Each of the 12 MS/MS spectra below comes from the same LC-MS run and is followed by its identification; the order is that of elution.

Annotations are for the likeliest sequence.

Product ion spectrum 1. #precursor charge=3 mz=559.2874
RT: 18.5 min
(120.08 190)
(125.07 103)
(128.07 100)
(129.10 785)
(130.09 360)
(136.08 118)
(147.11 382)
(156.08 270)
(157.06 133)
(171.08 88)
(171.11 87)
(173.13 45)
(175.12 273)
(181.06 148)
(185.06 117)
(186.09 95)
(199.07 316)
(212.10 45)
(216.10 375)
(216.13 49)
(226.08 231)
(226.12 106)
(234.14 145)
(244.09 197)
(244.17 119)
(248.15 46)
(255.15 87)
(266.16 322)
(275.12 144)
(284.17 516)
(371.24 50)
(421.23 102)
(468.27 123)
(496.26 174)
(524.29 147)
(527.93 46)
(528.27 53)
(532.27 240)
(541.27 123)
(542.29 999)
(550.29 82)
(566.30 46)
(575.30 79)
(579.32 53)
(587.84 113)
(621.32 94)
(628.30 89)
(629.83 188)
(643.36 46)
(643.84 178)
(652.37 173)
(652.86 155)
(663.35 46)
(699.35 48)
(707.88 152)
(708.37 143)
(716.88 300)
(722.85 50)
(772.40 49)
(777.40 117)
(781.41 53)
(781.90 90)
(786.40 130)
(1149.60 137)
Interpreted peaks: {"147.11": "y1", "284.17": "y2", "421.23": "y3", "663.35": "y5", "777.40": "y6", "587.84": "y9(2+)", "652.37": "y10(2+)", "716.88": "y11(2+)", "781.41": "y12(2+)", "244.09": "b2", "129.10": "y1-H2O", "130.09": "y1-NH3", "266.16": "y2-H2O", "643.36": "y10-H2O(2+)", "643.84": "y10-NH3(2+)", "707.88": "y11-H2O(2+)", "708.37": "y11-NH3(2+)", "772.40": "y12-H2O(2+)", "226.08": "b2-H2O", "216.10": "a2"}
Best hit: NEEELRKNELHHK
Certainty: 99%
Chemical formula: C70H114N24O24 | Mass error: -2.0 ppm | Order not fixed by the main ion series: L5-K7, E9-L10

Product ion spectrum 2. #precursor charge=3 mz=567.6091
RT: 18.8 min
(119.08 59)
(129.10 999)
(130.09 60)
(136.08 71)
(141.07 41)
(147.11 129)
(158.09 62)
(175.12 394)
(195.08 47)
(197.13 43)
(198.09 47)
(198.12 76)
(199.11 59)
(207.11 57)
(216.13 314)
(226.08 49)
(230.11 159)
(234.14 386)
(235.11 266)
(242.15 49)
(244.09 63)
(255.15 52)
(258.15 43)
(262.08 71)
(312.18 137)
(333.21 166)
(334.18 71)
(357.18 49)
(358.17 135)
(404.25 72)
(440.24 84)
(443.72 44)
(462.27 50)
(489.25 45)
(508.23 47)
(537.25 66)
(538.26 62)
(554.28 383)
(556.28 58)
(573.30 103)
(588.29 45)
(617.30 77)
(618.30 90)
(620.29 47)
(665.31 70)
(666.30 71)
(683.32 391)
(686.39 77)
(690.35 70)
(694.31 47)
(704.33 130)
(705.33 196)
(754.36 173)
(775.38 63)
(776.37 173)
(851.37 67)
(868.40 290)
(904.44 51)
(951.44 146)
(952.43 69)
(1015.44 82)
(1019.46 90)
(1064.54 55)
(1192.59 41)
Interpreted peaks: {"175.12": "y1", "312.18": "y2", "440.24": "y3", "554.28": "y4", "683.32": "y5", "754.36": "y6", "868.40": "y7", "1015.44": "y8", "508.23": "y8(2+)", "216.13": "b2", "573.30": "b5", "686.39": "b6", "158.09": "y1-NH3", "537.25": "y4-NH3", "665.31": "y5-H2O", "666.30": "y5-NH3", "851.37": "y7-NH3", "951.44": "y8-CH4SO", "198.12": "b2-H2O", "199.11": "b2-NH3", "358.17": "int(TQQ)"}
Best hit: SKTQQIM[Oxidation]NAENQHR
Certainty: 98%
Chemical formula: C67H113N25O25S | Mass error: -0.3 ppm | Order not fixed by the main ion series: S1-K2, T3-Q5

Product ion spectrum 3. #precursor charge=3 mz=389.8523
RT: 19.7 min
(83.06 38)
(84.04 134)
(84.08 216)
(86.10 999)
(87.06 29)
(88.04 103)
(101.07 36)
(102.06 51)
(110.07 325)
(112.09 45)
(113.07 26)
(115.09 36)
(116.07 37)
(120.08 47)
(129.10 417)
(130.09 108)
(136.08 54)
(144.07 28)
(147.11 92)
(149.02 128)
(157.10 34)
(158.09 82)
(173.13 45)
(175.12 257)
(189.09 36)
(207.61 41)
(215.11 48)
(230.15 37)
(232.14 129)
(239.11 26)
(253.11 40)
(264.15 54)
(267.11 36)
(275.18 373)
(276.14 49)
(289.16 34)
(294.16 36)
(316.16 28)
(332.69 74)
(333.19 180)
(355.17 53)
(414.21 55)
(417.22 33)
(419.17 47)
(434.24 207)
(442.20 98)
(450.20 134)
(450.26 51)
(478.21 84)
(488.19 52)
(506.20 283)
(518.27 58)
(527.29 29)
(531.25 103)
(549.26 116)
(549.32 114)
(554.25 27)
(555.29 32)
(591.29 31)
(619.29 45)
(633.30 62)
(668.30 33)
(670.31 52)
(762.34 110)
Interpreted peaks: {"175.12": "y1", "232.14": "y2", "333.19": "y3", "434.24": "y4", "549.26": "y5", "419.17": "b3", "506.20": "b4", "619.29": "b5", "158.09": "y1-NH3", "215.11": "y2-NH3", "316.16": "y3-NH3", "531.25": "y5-H2O", "355.17": "b3-CH4SO", "442.20": "b4-CH4SO", "488.19": "b4-H2O", "555.29": "b5-CH4SO", "670.31": "b6-CH4SO", "478.21": "a4", "591.29": "a5", "86.10": "imm L/I", "88.04": "imm D", "112.09": "imm R-NH3"}
Best hit: M[Oxidation]RDSLDTTGR
Certainty: 99%
Chemical formula: C44H78N16O19S | Mass error: +0.1 ppm | Order not fixed by the main ion series: M1-D3
Likely interfering peptide: LGVHEDTQNR/3 at m/z 390.19, with y2 289.16, y3 417.22, y4 518.27, y5 633.30, y6 762.34

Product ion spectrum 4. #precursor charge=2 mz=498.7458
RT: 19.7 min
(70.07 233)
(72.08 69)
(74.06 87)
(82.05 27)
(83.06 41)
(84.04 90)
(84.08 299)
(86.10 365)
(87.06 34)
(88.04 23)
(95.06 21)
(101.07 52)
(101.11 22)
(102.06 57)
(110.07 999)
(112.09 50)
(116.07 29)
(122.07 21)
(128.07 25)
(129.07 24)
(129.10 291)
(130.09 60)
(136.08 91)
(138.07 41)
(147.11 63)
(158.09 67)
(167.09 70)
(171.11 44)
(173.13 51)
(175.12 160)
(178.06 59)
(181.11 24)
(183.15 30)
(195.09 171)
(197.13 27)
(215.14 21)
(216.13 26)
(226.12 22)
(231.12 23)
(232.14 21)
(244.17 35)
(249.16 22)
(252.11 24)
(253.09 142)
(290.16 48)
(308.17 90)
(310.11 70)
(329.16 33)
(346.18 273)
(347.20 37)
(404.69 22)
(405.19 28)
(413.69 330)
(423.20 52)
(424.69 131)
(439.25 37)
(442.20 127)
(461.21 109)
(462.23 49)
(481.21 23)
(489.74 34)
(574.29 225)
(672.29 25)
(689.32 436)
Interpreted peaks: {"175.12": "y1", "232.14": "y2", "346.18": "y3", "461.21": "y4", "574.29": "y5", "689.32": "y6", "413.69": "y7(2+)", "442.20": "y8(2+)", "171.11": "b2", "308.17": "b3", "423.20": "b4", "158.09": "y1-NH3", "329.16": "y3-NH3", "672.29": "y6-NH3", "404.69": "y7-H2O(2+)", "290.16": "b3-H2O", "405.19": "b4-H2O", "489.74": "prec-H2O(2+)", "167.09": "int(GH-CO)", "195.09": "int(GH)", "253.09": "int(HD)", "310.11": "int(GHD)", "86.10": "imm L/I", "87.06": "imm N", "88.04": "imm D", "110.07": "imm H", "112.09": "imm R-NH3"}
Best hit: LGHDLDNGR
Certainty: 99%
Chemical formula: C40H65N15O15 | Mass error: -1.4 ppm | Order not fixed by the main ion series: none

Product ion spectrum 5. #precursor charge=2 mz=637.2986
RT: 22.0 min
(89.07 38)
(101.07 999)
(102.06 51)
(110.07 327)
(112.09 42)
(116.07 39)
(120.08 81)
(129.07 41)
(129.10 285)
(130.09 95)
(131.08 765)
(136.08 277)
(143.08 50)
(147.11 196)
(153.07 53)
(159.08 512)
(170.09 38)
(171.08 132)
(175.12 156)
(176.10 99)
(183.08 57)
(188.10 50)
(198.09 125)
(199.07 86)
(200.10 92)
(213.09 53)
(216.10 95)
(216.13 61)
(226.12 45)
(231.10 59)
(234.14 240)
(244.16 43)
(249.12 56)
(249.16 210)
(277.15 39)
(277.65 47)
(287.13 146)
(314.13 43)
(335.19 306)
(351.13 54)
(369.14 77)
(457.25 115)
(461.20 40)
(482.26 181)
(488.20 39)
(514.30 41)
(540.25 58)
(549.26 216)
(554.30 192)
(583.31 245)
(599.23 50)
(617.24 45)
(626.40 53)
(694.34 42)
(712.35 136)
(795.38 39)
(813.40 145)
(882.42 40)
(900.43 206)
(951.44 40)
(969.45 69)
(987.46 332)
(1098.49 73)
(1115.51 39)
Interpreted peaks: {"147.11": "y1", "234.14": "y2", "335.19": "y3", "482.26": "y4", "583.31": "y5", "712.35": "y6", "813.40": "y7", "900.43": "y8", "987.46": "y9", "1115.51": "y10", "159.08": "b2", "287.13": "b3", "461.20": "b5", "129.10": "y1-H2O", "130.09": "y1-NH3", "216.13": "y2-H2O", "694.34": "y6-H2O", "795.38": "y7-H2O", "882.42": "y8-H2O", "969.45": "y9-H2O", "1098.49": "y10-NH3", "549.26": "y10-H2O(2+)", "131.08": "a2", "188.10": "int(QS-CO)", "198.09": "int(QS-H2O)", "200.10": "int(AQ)", "213.09": "int(TE-H2O)", "216.10": "int(QS)", "231.10": "int(TE)", "249.12": "int(TF)", "101.07": "imm Q", "102.06": "imm E", "120.08": "imm F"}
Best hit: SAQSSTETFTSK
Certainty: 99%
Chemical formula: C52H84N14O23 | Mass error: -0.6 ppm | Order not fixed by the main ion series: S1-A2

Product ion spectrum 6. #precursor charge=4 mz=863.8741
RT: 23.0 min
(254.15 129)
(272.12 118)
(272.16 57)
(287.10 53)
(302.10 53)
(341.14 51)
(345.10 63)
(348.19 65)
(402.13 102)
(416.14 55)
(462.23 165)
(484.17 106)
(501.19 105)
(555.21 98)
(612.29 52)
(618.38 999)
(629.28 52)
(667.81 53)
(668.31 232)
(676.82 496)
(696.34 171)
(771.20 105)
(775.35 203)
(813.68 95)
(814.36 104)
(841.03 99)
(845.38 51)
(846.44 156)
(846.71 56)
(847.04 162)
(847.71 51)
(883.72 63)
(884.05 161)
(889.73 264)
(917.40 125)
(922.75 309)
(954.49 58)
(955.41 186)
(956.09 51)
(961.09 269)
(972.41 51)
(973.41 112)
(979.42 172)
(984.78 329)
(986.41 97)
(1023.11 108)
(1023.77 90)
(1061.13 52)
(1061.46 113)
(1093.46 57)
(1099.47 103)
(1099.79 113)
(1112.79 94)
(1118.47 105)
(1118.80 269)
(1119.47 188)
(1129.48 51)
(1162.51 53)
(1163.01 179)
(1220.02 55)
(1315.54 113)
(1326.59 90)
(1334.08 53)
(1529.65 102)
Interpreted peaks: {"348.19": "y3", "462.23": "y4", "696.34": "y6", "612.29": "y10(2+)", "676.82": "y11(2+)", "1162.51": "y20(2+)", "775.35": "y20(3+)", "1220.02": "y21(2+)", "813.68": "y21(3+)", "846.71": "y22(3+)", "1334.08": "y23(2+)", "889.73": "y23(3+)", "922.75": "y24(3+)", "961.09": "y25(3+)", "984.78": "y26(3+)", "1023.11": "y27(3+)", "1061.13": "y28(3+)", "1099.47": "y29(3+)", "1118.47": "y30(3+)", "272.12": "b3", "501.19": "b5", "1129.48": "b11", "667.81": "y11-H2O(2+)", "668.31": "y11-NH3(2+)", "484.17": "b5-NH3", "555.21": "b6-NH3", "287.10": "int(GDN)", "302.10": "int(DAD)", "341.14": "int(ENP)", "345.10": "int(DND)", "402.13": "int(GDND)", "416.14": "int(DNDA)", "847.04": "y22(3+) 13C", "1061.46": "y28(3+) 13C", "1118.80": "y30(3+) 13C"}
Best hit: VGDNDADVEVDAGEREENADERQENPHNNSK
Certainty: 99%
Chemical formula: C135H210N46O61 | Mass error: -2.1 ppm | Order not fixed by the main ion series: A12-D20, R22-N25, P26-H27, N29-K31

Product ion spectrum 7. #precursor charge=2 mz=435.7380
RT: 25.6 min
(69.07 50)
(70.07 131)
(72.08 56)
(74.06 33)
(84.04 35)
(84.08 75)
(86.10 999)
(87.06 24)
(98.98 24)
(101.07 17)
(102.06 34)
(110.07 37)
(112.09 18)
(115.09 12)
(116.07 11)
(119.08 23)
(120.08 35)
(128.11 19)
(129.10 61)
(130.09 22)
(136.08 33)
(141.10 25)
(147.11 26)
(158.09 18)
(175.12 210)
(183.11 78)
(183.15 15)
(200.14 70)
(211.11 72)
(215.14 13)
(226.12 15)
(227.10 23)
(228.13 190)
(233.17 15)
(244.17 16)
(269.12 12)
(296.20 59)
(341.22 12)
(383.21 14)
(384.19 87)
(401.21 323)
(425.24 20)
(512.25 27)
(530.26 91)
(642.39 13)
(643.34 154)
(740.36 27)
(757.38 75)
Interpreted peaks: {"175.12": "y1", "401.21": "y3", "530.26": "y4", "643.34": "y5", "757.38": "y6", "228.13": "b2", "341.22": "b3", "158.09": "y1-NH3", "383.21": "y3-H2O", "384.19": "y3-NH3", "512.25": "y4-H2O", "740.36": "y6-NH3", "211.11": "b2-NH3", "200.14": "a2", "227.10": "int(EP)", "70.07": "imm P", "84.04": "imm E-H2O", "86.10": "imm L/I", "87.06": "imm N", "102.06": "imm E", "112.09": "imm R-NH3"}
Best hit: INLEPER
Certainty: 99%
Chemical formula: C37H63N11O13 | Mass error: +0.9 ppm | Order not fixed by the main ion series: P5-E6

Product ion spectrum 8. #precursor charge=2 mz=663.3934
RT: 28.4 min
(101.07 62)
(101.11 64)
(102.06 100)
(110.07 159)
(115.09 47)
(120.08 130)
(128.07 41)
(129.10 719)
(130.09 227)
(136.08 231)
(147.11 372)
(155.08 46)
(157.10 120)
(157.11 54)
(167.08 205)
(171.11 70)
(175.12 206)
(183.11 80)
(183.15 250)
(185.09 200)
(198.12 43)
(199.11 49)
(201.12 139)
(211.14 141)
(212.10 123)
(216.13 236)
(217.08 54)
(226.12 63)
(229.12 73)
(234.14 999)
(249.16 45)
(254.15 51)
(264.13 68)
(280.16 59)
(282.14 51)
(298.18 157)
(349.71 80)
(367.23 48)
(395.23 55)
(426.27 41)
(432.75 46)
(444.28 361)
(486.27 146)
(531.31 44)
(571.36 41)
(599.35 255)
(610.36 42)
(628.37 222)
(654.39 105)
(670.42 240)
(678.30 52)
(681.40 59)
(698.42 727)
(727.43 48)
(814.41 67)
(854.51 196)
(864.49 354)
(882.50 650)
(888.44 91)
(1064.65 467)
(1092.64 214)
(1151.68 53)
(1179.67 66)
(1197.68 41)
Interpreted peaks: {"147.11": "y1", "234.14": "y2", "444.28": "y4", "531.31": "y5", "628.37": "y6", "727.43": "y7", "486.27": "b4", "599.35": "b5", "698.42": "b6", "349.71": "b6(2+)", "882.50": "b8", "1092.64": "b10", "1179.67": "b11", "129.10": "y1-H2O", "130.09": "y1-NH3", "216.13": "y2-H2O", "426.27": "y4-H2O", "610.36": "y6-H2O", "681.40": "b6-NH3", "864.49": "b8-H2O", "432.75": "b8-H2O(2+)", "571.36": "a5", "670.42": "a6", "854.51": "a8", "1064.65": "a10", "1151.68": "a11", "654.39": "prec-H2O(2+)", "157.10": "int(PS-CO)", "167.08": "int(PS-H2O)", "183.11": "int(TV-H2O)", "183.15": "int(PI-CO)", "185.09": "int(PS)", "201.12": "int(TV)", "211.14": "int(PI)", "229.12": "int(VE)", "264.13": "int(PSP-H2O)", "280.16": "int(SPI-H2O)", "282.14": "int(PSP)", "298.18": "int(SPI)", "395.23": "int(PSPI)", "101.11": "imm K", "102.06": "imm E"}
Best hit: RTVEIVPSPISK
Certainty: 99%
Chemical formula: C59H104N16O18 | Mass error: +0.6 ppm | Order not fixed by the main ion series: R1-E4, P9-I10

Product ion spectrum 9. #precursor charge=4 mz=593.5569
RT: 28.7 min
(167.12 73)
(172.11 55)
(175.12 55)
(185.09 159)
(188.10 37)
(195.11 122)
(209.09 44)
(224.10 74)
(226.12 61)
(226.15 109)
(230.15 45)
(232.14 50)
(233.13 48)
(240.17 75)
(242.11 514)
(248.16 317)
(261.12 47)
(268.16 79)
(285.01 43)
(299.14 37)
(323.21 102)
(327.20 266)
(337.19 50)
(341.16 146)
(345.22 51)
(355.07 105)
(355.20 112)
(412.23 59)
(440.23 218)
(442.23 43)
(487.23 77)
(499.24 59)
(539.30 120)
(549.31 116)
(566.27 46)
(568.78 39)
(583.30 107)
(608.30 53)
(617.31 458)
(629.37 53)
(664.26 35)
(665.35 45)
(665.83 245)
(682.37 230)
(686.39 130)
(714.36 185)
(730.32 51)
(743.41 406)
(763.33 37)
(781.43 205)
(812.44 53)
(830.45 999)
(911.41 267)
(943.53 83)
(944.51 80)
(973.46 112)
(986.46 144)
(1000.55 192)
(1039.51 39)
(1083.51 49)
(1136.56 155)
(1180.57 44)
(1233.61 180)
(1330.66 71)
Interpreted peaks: {"248.16": "y2", "911.41": "y8", "1039.51": "y9", "1136.56": "y10", "568.78": "y10(2+)", "1233.61": "y11", "617.31": "y11(2+)", "1330.66": "y12", "665.83": "y12(2+)", "714.36": "y13(2+)", "583.30": "b5", "682.37": "b6", "781.43": "b7", "230.15": "y2-H2O", "608.30": "y11-H2O(2+)", "226.12": "b2-NH3", "566.27": "b5-NH3", "665.35": "b6-NH3", "323.21": "int(PPK)", "341.16": "int(PGW)", "440.23": "int(PGWV)", "539.30": "int(PGWVV)", "664.26": "int(PSYNSD)"}
Best hit: NKPGWVVYPPPPKPSYNSDTK
Certainty: 99%
Chemical formula: C111H163N27O31 | Mass error: -1.0 ppm | Order not fixed by the main ion series: N1-W5, P14-D19, T20-K21

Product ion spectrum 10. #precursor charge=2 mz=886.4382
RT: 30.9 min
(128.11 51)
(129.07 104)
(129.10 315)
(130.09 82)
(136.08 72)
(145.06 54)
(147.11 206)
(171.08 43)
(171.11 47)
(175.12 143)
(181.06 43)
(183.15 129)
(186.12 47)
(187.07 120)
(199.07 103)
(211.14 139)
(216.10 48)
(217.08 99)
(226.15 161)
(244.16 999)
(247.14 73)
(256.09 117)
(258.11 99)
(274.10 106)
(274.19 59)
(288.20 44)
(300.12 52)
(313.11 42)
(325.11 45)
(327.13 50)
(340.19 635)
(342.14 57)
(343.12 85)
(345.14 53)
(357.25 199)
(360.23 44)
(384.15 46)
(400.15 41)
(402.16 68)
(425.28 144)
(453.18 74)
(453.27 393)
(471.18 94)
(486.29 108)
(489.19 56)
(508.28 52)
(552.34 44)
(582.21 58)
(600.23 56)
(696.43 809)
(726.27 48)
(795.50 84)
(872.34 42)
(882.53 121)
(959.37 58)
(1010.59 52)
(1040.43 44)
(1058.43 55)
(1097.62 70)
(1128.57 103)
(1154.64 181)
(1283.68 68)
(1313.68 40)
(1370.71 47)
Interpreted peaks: {"147.11": "y1", "244.16": "y2", "357.25": "y3", "486.29": "y4", "696.43": "y6", "795.50": "y7", "882.53": "y8", "1010.59": "y9", "1097.62": "y10", "1154.64": "y11", "1283.68": "y12", "1370.71": "y13", "129.07": "b2", "258.11": "b3", "345.14": "b4", "402.16": "b5", "489.19": "b6", "129.10": "y1-H2O", "130.09": "y1-NH3", "226.15": "y2-H2O", "327.13": "b4-H2O", "384.15": "b5-H2O", "471.18": "b6-H2O", "600.23": "b7-H2O", "872.34": "b10-H2O", "959.37": "b11-H2O", "1058.43": "b12-H2O", "145.06": "int(SG)", "183.15": "int(PI-CO)", "187.07": "int(GE)", "199.07": "int(ES-H2O)", "211.14": "int(PI)", "216.10": "int(SQ)", "217.08": "int(ES)", "256.09": "int(GES-H2O)", "274.10": "int(GES)", "340.19": "int(PIE)", "453.27": "int(PIEI)"}
Best hit: AGESGSEGSQSVPIEIPK
Certainty: 99%
Chemical formula: C74H122N20O30 | Mass error: -1.0 ppm | Order not fixed by the main ion series: A1-G2, P13-I14

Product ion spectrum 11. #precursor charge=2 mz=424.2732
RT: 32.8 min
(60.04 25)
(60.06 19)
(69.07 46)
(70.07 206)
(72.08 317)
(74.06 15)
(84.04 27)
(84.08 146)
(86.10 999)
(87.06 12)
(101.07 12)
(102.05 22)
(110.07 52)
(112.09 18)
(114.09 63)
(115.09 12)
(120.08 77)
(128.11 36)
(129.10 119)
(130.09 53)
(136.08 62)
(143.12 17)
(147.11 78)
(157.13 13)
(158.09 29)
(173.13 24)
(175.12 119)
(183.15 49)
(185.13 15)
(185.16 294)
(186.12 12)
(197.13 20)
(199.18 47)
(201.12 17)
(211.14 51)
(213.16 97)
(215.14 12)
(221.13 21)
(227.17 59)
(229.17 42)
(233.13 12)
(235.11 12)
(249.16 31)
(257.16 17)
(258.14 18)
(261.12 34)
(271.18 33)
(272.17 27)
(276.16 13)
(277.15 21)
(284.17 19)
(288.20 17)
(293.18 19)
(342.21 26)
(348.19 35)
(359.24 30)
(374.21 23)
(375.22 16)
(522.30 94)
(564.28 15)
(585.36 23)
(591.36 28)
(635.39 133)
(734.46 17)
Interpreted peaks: {"175.12": "y1", "288.20": "y2", "359.24": "y3", "522.30": "y4", "635.39": "y5", "734.46": "y6", "213.16": "b2", "158.09": "y1-NH3", "271.18": "y2-NH3", "342.21": "y3-NH3", "185.16": "a2", "157.13": "int(AL-CO)", "185.13": "int(AL)", "235.11": "int(YA)", "249.16": "int(IY-CO)", "277.15": "int(IY)", "348.19": "int(IYA)", "72.08": "imm V", "86.10": "imm L/I", "112.09": "imm R-NH3", "136.08": "imm Y"}
Best hit: IVIYALR
Certainty: 99%
Chemical formula: C41H70N10O9 | Mass error: -1.0 ppm | Order not fixed by the main ion series: none

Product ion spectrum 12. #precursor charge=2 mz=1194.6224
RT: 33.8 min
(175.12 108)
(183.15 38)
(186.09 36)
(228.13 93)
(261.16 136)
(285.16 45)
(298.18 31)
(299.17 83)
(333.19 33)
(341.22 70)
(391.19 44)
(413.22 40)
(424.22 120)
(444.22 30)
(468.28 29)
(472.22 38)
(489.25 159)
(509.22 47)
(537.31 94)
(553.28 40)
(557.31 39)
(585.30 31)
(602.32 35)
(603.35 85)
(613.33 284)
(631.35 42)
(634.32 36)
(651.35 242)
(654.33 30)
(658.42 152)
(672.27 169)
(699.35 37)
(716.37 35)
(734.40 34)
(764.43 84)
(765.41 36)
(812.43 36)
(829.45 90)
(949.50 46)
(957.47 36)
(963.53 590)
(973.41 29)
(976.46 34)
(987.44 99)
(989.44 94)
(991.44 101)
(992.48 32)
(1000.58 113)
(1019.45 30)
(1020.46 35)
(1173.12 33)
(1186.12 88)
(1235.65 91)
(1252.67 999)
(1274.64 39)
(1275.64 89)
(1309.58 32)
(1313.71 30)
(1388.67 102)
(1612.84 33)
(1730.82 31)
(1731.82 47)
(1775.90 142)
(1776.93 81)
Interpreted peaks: {"175.12": "y1", "658.42": "y6", "1000.58": "y9", "1313.71": "y12", "1612.84": "y15", "1775.90": "y16", "613.33": "b5", "1388.67": "b12", "1730.82": "b15", "957.47": "b8-NH3", "1186.12": "prec-NH3(2+)", "1731.82": "b15 13C"}
Best hit: IVREDYPTTPTDINDALVISR
Certainty: 90%
Chemical formula: C104H170N28O36 | Mass error: -1.3 ppm | Order not fixed by the main ion series: I1-D5, P7-T9, P10-D12, I13-D15, A16-S20

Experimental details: Organism of origin: Saccharomyces cerevisiae. The study maps sites on the H3K79 methyltransferase Dot1p that are phosphorylated by the MAP kinase Hog1p, using in vitro kinase assays with dead-kinase controls (Hog1p-K52R, Hog1p-D144A) to rule out co-purified kinases. This entry holds one run: Dot1p purified from a yeast hog1 slt2 double-knockout strain. Peptides analysed by nano-LC-MS/MS with HCD on an Orbitrap (Q Exactive). Sample details: material: purified Dot1p protein (gel band). Cleavage enzyme: trypsin. Acquired on Q Exactive HF.